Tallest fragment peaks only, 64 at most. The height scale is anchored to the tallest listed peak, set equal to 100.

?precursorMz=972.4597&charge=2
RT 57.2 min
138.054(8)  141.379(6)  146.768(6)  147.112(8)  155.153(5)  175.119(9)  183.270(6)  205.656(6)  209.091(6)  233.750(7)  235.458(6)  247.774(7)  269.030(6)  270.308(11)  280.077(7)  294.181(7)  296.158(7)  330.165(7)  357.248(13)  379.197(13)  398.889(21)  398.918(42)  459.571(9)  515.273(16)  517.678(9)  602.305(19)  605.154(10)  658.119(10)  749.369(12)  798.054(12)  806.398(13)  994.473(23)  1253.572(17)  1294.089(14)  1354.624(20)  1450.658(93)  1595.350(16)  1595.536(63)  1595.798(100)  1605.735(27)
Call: EPIGPPTEESTGFSPGWR
Assignment confidence: strong
Other candidates: none found
PTMs: none | Monoisotopic mass: 1942.9061 Da | Protein match: Putative lupus la ribonucleoprotein (G4VS24) | Species: Schistosoma mansoni | Order not shown by the fragments: E1-P5, P6-E9, S10-T11, P15-W17
Peak labels:
138.054(8) [?]  141.379(6) [?]  146.768(6) [?]  147.112(8) [?]  155.153(5) [?]  175.119(9) [y_1]  183.270(6) [?]  205.656(6) [?]  209.091(6) [b_2-H2O]  233.750(7) [?]  235.458(6) [?]  247.774(7) [?]  269.030(6) [?]  270.308(11) [?]  280.077(7) [?]  294.181(7) [?]  296.158(7) [PPT internal]  330.165(7) [?]  357.248(13) [?]  379.197(13) [b_4-H2O]  398.889(21) [?]  398.918(42) [?]  459.571(9) [?]  515.273(16) [y_4]  517.678(9) [?]  602.305(19) [y_5]  605.154(10) [?]  658.119(10) [?]  749.369(12) [y_6]  798.054(12) [?]  806.398(13) [y_7]  994.473(23) [y_9]  1253.572(17) [?]  1294.089(14) [?]  1354.624(20) [?]  1450.658(93) [y_13]  1595.350(16) [?]  1595.536(63) [?]  1595.798(100) [?]  1605.735(27) [?]

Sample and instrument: The sample was prepared from Schistosoma mansoni. Sample details: material: esophageal fragment of adult worm; time: adult, 45 days after mouse infection. Protein digestion was performed with trypsin. The instrument in this experiment was Q Exactive HF.